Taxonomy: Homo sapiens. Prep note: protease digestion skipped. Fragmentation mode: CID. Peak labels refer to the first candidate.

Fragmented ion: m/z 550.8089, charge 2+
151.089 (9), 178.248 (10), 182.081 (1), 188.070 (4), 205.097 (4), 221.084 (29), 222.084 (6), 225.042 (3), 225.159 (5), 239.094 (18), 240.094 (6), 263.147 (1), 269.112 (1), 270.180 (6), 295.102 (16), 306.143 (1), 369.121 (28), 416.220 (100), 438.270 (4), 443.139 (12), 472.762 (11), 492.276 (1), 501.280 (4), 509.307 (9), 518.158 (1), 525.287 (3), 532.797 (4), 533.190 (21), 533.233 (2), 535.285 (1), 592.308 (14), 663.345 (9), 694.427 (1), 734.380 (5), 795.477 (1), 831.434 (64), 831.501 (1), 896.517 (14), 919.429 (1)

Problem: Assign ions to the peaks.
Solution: 205.097 is y1, 270.180 is b3, 306.143 is y2, 416.220 is y8²⁺, 438.270 is b5, 472.762 is y9²⁺, 509.307 is b6, 535.285 is y4, 592.308 is y5, 663.345 is y6, 694.427 is b8, 734.380 is y7, 795.477 is b9, 831.434 is y8, 896.517 is b10

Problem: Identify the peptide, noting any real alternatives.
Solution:
* VGLPAAGKTTW: 99%